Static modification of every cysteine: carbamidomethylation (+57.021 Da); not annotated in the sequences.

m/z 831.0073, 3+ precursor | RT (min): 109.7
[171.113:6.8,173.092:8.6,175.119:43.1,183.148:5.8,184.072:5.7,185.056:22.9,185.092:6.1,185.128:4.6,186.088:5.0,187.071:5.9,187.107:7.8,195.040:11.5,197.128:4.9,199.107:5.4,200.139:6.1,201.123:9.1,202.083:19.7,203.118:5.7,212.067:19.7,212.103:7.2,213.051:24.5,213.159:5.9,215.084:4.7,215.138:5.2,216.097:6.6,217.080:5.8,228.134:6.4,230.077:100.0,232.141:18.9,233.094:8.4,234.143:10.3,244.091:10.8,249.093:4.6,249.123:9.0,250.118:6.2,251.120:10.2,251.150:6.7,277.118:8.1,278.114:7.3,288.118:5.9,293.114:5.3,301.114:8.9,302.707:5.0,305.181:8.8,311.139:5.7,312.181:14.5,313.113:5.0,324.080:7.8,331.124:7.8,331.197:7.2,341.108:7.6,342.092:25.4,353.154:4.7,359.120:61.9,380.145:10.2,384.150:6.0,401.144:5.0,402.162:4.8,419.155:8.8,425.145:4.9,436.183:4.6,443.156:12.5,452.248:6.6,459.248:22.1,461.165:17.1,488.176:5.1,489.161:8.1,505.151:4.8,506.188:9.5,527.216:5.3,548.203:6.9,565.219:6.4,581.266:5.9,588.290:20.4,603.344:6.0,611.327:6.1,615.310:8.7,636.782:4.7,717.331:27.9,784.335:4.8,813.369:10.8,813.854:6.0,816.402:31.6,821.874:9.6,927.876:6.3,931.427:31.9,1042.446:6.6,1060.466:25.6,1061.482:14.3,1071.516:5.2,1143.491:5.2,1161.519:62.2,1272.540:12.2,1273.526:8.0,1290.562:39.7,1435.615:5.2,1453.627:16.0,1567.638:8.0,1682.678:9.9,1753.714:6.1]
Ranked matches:
1) DNEFMTADNYETEDVEEFHR	99%
Mods: none
Chemical formula: C105H147N27O42S
Theoretical neutral mass: 2489.9918 Da
Precursor mass error: +3.3 ppm
Bonds covered: 17 of 19
Measured neutral mass: 2490.000 Da
Order not shown by the fragments: D1-N2, M5-T6
Peak labels: 173.092 [int. TA] | 175.119 [y1] | 187.071 [int. AD] | 202.083 [a2] | 212.067 [b2-H2O] | 213.051 [b2-NH3] | 215.084 [int. MT-H2O] | 216.097 [int. NE-CO] | 230.077 [b2] | 233.094 [int. MT] | 244.091 [int. NE] | 249.123 [int. EF-CO] | 250.118 [int. NY-CO] | 277.118 [int. EF] | 278.114 [int. NY] | 288.118 [int. TAD] | 293.114 [int. YE] | 301.114 [int. ADN] | 312.181 [y2] | 331.124 [a3] | 341.108 [b3-H2O] | 342.092 [b3-NH3] | 359.120 [b3] | 402.162 [int. TADN] | 459.248 [y3] | 488.176 [b4-H2O] | 489.161 [b4-NH3] | 506.188 [b4] | 581.266 [y9++] | 588.290 [y4] | 636.782 [y10-H2O++] | 717.331 [y5] | 784.335 [y12++] | 816.402 [y6] | 931.427 [y7] | 1042.446 [y8-H2O] | 1060.466 [y8] | 1143.491 [y9-H2O] | 1161.519 [y9] | 1272.540 [y10-H2O] | 1273.526 [y10-NH3] | 1290.562 [y10] | 1435.615 [y11-H2O] | 1453.627 [y11] | 1682.678 [y13] | 1753.714 [y14]

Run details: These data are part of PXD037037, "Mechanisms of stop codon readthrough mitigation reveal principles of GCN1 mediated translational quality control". Species in the dataset: Caenorhabditis elegans and Homo sapiens. The protein sample was treated with trypsin for digestion. Spectra from Q Exactive HF, fragmentation method HCD.